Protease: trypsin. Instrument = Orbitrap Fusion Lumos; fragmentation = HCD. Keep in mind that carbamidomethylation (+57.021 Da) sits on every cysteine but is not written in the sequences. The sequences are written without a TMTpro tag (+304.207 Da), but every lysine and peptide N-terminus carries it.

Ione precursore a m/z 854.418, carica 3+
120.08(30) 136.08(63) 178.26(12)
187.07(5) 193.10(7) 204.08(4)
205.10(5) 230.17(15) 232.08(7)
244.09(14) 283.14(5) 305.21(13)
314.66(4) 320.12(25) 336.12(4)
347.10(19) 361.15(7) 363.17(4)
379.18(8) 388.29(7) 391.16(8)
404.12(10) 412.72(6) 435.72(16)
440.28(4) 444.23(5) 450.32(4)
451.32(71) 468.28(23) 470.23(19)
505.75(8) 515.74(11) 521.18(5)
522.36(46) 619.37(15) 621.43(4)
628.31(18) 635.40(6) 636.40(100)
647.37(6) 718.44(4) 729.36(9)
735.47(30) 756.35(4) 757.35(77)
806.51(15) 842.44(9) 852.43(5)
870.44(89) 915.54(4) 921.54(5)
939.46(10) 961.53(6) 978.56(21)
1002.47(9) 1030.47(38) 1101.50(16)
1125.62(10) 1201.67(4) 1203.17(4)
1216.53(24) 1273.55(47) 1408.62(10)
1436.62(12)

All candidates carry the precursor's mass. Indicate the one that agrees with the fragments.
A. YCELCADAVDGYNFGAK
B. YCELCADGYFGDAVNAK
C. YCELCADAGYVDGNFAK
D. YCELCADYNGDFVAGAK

The answer is B, YCELCADGYFGDAVNAK.

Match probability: 0.99
Explained peaks: 451.32 = y1 | 522.36 = y2 | 636.40 = y3 | 735.47 = y4 | 806.51 = y5 | 921.54 = y6 | 978.56 = y7 | 1125.62 = y8 | 468.28 = b1 | 628.31 = b2 | 757.35 = b3 | 870.44 = b4 | 1030.47 = b5 | 1101.50 = b6 | 1216.53 = b7 | 1273.55 = b8 | 1436.62 = b9 | 619.37 = y3-NH3 | 718.44 = y4-NH3 | 961.53 = y7-NH3 | 852.43 = b4-H2O | 440.28 = a1 | 729.36 = a3 | 842.44 = a4 | 1002.47 = a5 | 1408.62 = a9 | 187.07 = int(AD) | 204.08 = int(CA-CO) | 205.10 = int(FG) | 232.08 = int(CA) | 244.09 = int(ADG) | 320.12 = int(FGD) | 336.12 = int(DGY) | 347.10 = int(CAD) | 391.16 = int(FGDA) | 404.12 = int(CADG) | 120.08 = imm. F | 136.08 = imm. Y | 305.21 = cleaved tag